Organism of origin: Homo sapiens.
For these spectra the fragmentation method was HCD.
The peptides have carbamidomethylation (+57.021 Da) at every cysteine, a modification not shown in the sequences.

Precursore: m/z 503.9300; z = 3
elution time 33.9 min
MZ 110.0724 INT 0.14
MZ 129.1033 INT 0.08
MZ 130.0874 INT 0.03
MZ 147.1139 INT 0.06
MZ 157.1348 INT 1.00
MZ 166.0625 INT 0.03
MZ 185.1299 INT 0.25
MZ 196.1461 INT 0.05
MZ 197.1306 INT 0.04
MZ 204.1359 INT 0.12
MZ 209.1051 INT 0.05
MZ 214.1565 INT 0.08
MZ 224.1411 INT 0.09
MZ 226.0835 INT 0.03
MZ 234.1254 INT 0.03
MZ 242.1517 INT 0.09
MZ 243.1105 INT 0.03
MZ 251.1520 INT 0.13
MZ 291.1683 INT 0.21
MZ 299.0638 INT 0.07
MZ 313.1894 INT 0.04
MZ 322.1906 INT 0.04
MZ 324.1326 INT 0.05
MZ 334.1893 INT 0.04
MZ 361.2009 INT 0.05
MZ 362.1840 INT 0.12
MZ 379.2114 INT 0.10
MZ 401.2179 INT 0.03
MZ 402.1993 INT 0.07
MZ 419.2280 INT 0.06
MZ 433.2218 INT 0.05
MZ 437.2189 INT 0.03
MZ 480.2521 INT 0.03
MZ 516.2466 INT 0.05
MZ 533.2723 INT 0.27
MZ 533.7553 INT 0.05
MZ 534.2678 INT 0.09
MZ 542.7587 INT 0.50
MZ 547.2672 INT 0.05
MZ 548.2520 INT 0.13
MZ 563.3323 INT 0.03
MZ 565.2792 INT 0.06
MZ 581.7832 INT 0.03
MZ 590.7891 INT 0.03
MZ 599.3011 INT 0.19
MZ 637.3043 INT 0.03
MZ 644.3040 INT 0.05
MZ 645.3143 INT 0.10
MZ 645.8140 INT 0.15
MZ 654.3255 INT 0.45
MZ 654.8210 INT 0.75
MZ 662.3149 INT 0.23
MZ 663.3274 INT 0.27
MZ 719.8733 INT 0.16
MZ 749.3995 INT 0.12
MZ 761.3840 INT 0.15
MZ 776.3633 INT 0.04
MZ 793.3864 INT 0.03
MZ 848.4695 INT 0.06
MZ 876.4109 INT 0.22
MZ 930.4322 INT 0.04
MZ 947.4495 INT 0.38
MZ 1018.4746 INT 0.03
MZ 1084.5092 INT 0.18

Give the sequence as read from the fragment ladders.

Precursor m/z 503.9300 at 3+ works out to 1508.768 Da neutral mass.

Start at 19.018 (water plus a proton) and follow the y series from the C-terminus:
y1 147.1139: +128.0961 = K
y2 204.1359: +57.0220 = G
y3 291.1683: +87.0324 = S
y4 419.2280: +128.0597 = Q
y5 533.2723: +114.0443 = N
y6 662.3149: +129.0426 = E
y7 761.3840: +99.0691 = V
y8 876.4109: +115.0269 = D
y9 947.4495: +71.0386 = A
y10 1084.5092: +137.0597 = H
How far from the last y ion to MH+? 425.27 = an unread stretch

b fragments, read from the N-terminus, starting with one proton (1.007):
b2 185.1299: +184.1226 = maybe A + L/I; order not shown
b3 313.1894: +128.0595 = Q
b5 563.3323: +250.1429 = maybe H + L/I; order not shown
b? 749.3995: +186.0672 = maybe W, or A + D, or E + G; order not shown
b? 848.4695: +99.0700 = V

From b 313.1894, y 1084.5092 and the neutral mass: 113.08 = L/I

That gives [184.1226 Da]QLHADVENQSGK; these steps do not settle the rest. L stands for leucine or isoleucine, which have the same mass.

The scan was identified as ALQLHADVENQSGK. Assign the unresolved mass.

Gap 184.1226 -> AL (184.121)
Peptide mass: 1508.758 Da (calculated).

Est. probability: 99%
Fragment ions:
m/z 147.1139: y1+
m/z 204.1359: y2+
m/z 291.1683: y3+
m/z 419.2280: y4+
m/z 533.2723: y5+
m/z 662.3149: y6+
m/z 761.3840: y7+
m/z 876.4109: y8+
m/z 947.4495: y9+
m/z 1084.5092: y10+
m/z 542.7587: y10++
m/z 599.3011: y11++
m/z 663.3274: y12++
m/z 719.8733: y13++
m/z 185.1299: b2+
m/z 313.1894: b3+
m/z 563.3323: b5+
m/z 749.3995: b7+
m/z 848.4695: b8+
m/z 129.1033: y1-H2O+
m/z 130.0874: y1-NH3+
m/z 401.2179: y4-H2O+
m/z 402.1993: y4-NH3+
m/z 516.2466: y5-NH3+
m/z 644.3040: y6-H2O+
m/z 533.7553: y10-H2O++
m/z 590.7891: y11-NH3++
m/z 654.3255: y12-H2O++
m/z 654.8210: y12-NH3++
m/z 480.2521: b9-H2O++
m/z 645.3143: b12-NH3++
m/z 157.1348: a2+
m/z 209.1051: internal HA
m/z 214.1565: internal LQ-CO
m/z 242.1517: internal LQ
m/z 243.1105: internal NQ
m/z 251.1520: internal LH
m/z 322.1906: internal LHA
m/z 324.1326: internal HAD
m/z 379.2114: internal QLH
m/z 437.2189: internal LHAD
m/z 110.0724: immonium H